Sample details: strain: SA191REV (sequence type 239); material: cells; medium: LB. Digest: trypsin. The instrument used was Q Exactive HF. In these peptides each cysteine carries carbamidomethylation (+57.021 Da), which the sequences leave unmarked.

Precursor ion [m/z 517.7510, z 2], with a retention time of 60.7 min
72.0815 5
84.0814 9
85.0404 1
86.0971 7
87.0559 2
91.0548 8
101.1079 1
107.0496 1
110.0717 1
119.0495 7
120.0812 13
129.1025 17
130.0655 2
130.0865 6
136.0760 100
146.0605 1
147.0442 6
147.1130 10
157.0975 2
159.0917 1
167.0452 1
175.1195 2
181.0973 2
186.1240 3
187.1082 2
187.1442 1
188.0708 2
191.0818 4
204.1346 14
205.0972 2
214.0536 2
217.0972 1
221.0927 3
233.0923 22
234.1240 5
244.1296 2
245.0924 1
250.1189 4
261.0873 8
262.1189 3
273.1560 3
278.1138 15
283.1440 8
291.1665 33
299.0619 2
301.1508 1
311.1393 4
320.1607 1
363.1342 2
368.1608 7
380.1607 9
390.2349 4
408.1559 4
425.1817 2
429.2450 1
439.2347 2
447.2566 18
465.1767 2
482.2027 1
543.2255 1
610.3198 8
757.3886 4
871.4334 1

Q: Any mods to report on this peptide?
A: No, none to report.

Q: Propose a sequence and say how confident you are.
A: YNFYGVSGK
Assignment confidence: 0.99

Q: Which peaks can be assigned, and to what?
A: 72.0815 V immonium; 84.0814 K-NH3 immonium; 87.0559 N immonium; 101.1079 K immonium; 120.0812 F immonium; 129.1025 y1-H2O; 130.0865 y1-NH3; 136.0760 Y immonium; 147.1130 y1; 157.0975 int(GV); 186.1240 y2-H2O; 187.1082 y2-NH3; 204.1346 y2; 221.0927 int(YG); 234.1240 int(NF-CO); 244.1296 int(GVS); 250.1189 a2; 261.0873 b2-NH3; 262.1189 int(NF); 273.1560 y3-H2O; 278.1138 b2; 283.1440 int(FY-CO); 291.1665 y3; 301.1508 int(GVSG); 311.1393 int(FY); 320.1607 int(YGV); 368.1608 int(FYG); 390.2349 y4; 408.1559 b3-NH3; 425.1817 b3; 429.2450 y5-H2O; 447.2566 y5; 482.2027 int(NFYG); 610.3198 y6; 757.3886 y7; 871.4334 y8